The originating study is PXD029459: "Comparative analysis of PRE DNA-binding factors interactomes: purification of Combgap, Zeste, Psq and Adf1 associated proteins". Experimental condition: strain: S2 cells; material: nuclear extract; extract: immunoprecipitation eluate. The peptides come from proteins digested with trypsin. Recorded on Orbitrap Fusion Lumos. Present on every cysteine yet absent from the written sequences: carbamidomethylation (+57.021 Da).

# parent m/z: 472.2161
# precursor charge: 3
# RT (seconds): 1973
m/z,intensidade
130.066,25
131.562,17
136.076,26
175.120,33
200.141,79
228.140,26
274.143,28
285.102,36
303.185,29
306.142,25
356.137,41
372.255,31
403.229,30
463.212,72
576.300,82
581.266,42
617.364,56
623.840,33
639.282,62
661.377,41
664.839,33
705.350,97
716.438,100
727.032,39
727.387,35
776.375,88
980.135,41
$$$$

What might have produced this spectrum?
HM[+15.9949]APWAEICQR
Match confidence: 0.99
Other contenders: n/a

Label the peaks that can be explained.
y1 at 175.120, b2 at 285.102, y2 at 303.185, b3 at 356.137, y3 at 463.212, y4 at 576.300, b5 at 639.282, y5 at 705.350, y6 at 776.375

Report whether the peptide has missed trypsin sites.
The peptide contains none.

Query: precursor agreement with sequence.
Calculation gives m/z 472.2167, hence an error of -1.2 ppm.

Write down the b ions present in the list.
b2, b3 and b5.